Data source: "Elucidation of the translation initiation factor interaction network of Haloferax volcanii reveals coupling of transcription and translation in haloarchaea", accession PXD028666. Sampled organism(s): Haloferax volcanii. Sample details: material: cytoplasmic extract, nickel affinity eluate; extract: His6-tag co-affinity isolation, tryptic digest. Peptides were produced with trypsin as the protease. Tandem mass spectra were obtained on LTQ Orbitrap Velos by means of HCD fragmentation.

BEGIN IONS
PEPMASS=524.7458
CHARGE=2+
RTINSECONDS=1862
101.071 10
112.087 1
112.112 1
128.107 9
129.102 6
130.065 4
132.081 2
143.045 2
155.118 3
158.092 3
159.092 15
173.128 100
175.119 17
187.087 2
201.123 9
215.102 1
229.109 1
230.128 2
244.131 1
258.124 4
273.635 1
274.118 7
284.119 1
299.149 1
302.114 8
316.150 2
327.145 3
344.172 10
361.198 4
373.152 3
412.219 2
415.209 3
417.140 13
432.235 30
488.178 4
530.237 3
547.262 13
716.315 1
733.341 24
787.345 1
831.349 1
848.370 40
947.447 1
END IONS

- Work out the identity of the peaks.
  175.119	y1 +R
361.198	y2 +W
432.235	y3 +A
547.262	y4 +D
733.341	y5 +W
848.370	y6 +D
201.123	b2 +TV
316.150	b3 +D
158.092	y1-NH3
344.172	y2-NH3
415.209	y3-NH3
530.237	y4-NH3
716.315	y5-NH3
831.349	y6-NH3
173.128	a2
215.102	int VD
230.128	int AW-CO
258.124	int AW
274.118	int DW-CO
302.114	int DW
373.152	int WDA
417.140	int DWD
488.178	int DWDA
112.087	imm. R-NH3
159.092	imm. W

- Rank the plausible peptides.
  TVDWDAWR
Posterior probability: 0.99

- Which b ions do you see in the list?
  b2 and b3.

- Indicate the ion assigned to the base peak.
  The ion observed at m/z 173.128 is a2. It represents the first 2 residues (TV), charge 1+, minus CO.

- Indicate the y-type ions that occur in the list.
  y1, y2, y3, y4, y5 and y6.